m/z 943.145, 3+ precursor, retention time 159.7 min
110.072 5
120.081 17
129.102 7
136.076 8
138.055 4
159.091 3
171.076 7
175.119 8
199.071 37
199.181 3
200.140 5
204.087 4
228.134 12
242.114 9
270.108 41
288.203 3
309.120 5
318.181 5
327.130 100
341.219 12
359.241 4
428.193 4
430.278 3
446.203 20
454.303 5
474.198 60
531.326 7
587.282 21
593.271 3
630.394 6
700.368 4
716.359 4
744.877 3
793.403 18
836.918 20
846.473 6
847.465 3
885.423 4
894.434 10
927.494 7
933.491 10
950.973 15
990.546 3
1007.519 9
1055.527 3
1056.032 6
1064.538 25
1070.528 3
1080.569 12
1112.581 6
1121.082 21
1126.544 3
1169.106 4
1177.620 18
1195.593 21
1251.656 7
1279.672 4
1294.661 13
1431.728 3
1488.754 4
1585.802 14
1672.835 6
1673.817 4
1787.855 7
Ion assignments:
- 175.119: y1
- 288.203: y2
- 359.241: y3
- 430.278: y4
- 531.326: y5
- 630.394: y6
- 846.473: y8
- 933.491: y9
- 1080.569: y10
- 1195.593: y11
- 1294.661: y12
- 1431.728: y13
- 716.359: y13++
- 1488.754: y14
- 744.877: y14++
- 1585.802: y15
- 793.403: y15++
- 1672.835: y16
- 836.918: y16++
- 1787.855: y17
- 894.434: y17++
- 950.973: y18++
- 1007.519: y19++
- 1064.538: y20++
- 1121.082: y21++
- 1177.620: y22++
- 1279.672: y24++
- 199.071: b2
- 270.108: b3
- 327.130: b4
- 474.198: b5
- 587.282: b6
- 700.368: b7
- 927.494: b9
- 885.423: y17-H2O++
- 1055.527: y20-H2O++
- 1056.032: y20-NH3++
- 1169.106: y22-NH3++
- 309.120: b4-H2O
- 171.076: a2
- 242.114: a3
- 446.203: a5
- 200.140: int IN-CO
- 228.134: int IN
- 318.181: int GFL
- 341.219: int LIN
- 454.303: int LINL
- 110.072: imm H
- 120.081: imm F
Ranking:
1. (+26.02)-DGAGFLINLIDSPGHVDFSSEVTAALR: 0.90
Mods: an acetaldehyde adduct on the N-terminus
Calculated mass: 2826.4188 Da
Bonds covered: 24 of 26
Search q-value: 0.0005
Order taken from the database: D1-G2, S20-E21

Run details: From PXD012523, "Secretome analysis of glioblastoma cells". Organism(s): Homo sapiens. The study asks which proteins glioblastoma cells secrete under hypoxia in a PERK-dependent way. Conditioned serum-free media from LN308 cells were collected after 72 h under hypoxia or normoxia, with or without the PERK inhibitor GSK2606414, and analysed by label-free shotgun proteomics. The sample: strain: LN308 glioblastoma cell line; material: conditioned medium (secretome); medium: serum-free DMEM; extract: ethanol-precipitated proteins, tryptic digest. enzyme=trypsin. Acquisition details: instrument Q Exactive, fragmentation HCD.